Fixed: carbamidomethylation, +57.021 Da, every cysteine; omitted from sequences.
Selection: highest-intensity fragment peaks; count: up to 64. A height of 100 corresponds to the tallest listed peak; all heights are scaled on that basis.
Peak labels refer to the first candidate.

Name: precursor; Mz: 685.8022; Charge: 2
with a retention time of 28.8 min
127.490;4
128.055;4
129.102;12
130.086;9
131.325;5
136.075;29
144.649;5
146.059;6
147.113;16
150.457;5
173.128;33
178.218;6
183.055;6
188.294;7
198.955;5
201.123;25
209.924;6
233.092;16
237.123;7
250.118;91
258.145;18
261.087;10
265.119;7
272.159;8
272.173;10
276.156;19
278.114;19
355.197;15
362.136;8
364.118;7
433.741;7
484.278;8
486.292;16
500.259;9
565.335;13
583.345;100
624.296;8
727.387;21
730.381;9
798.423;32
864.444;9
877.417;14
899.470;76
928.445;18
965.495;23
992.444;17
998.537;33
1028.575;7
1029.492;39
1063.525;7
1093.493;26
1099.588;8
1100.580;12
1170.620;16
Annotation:
- 583.345: y5
- 250.118: a2
- 1029.492: y9-CH4SO
- 136.075: imm Y
- 1093.493: y9
- 278.114: b2
- 276.156: y2
- 928.445: y8-CH4SO
- 258.145: y2-H2O
- 992.444: y8
- 147.113: y1
- 486.292: y4
- 877.417: y7
- 565.335: y5-H2O
- 129.102: y1-H2O
- 261.087: b2-NH3
- 730.381: y6
- 130.086: y1-NH3
- 362.136: b3-NH3
- 237.123: internal YT-CO
- 265.119: internal YT
- 364.118: internal TDM[+15.9949]
Proposed sequence: NYTDM[+15.9949]M[+15.9949]PPIEK, high
Chemical formula: C58H91N13O21S2
Monoisotopic mass: 1369.5894 Da
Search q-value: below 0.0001
Source protein: Uncharacterized protein (Fjoh_2059, A5FI83)
Position in protein: 1215-1225
Species: Flavobacterium johnsoniae
Precursor neutral mass: 1369.590 Da
Apparently also in the isolation window: SIATVTANLNNPR/2 at m/z 685.87, with b2 201.123, b3 272.159, y2 272.173, y4 500.259, y6 727.387, y7 798.423, y8 899.470, y9 998.537, y10 1099.588, y11 1170.620

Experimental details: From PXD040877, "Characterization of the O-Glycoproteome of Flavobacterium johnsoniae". The biological material was derived from Flavobacterium johnsoniae UW101. Sample details: strain: UW101; extract: SDS-PAGE gel bands, trypsin digest. Digestion protease: trypsin. Data were collected on Orbitrap Fusion Lumos.